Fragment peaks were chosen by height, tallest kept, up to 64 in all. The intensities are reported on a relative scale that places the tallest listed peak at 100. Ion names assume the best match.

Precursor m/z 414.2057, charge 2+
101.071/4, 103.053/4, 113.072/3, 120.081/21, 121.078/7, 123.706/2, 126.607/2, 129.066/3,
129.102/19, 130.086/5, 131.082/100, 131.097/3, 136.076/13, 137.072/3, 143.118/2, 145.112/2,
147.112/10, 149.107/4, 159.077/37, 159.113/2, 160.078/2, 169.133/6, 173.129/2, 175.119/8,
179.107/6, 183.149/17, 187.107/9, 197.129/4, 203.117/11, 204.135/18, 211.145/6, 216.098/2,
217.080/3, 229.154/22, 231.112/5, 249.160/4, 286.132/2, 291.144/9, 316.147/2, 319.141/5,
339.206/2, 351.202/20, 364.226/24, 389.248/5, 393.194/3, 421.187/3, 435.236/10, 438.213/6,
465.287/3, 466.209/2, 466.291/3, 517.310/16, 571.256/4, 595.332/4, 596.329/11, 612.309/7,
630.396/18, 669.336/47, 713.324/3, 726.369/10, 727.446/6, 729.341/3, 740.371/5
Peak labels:
- internal AG-CO, 101.071
- immonium F, 120.081
- internal AG, 129.066
- y1-H2O, 129.102
- y1-NH3, 130.086
- a2, 131.082
- y1, 147.112
- b2, 159.077
- b2 13C, 160.078
- y2-NH3, 187.107
- y2, 204.135
- b3, 216.098
- internal GGGF, 319.141
- y3, 351.202
- y6, 612.309
- y7, 669.336
- y8, 740.371
Best match: SAGGGFFGK
Match probability: 99%
Modified residues: none | Chemical formula: C38H54N10O11 | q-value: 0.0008 | From protein: Uncharacterized protein (LOC112281944, A9RJU4) | Protein positions: 245-253 | Organism: Physcomitrium patens | Measured neutral mass: 826.397 Da | Order not shown by the fragments: G4-F6

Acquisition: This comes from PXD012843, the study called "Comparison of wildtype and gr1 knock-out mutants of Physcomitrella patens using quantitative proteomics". Origin (species): Physcomitrium patens. Enzymatic digestion was performed using trypsin. Tandem mass spectra were obtained on Q Exactive by means of HCD fragmentation.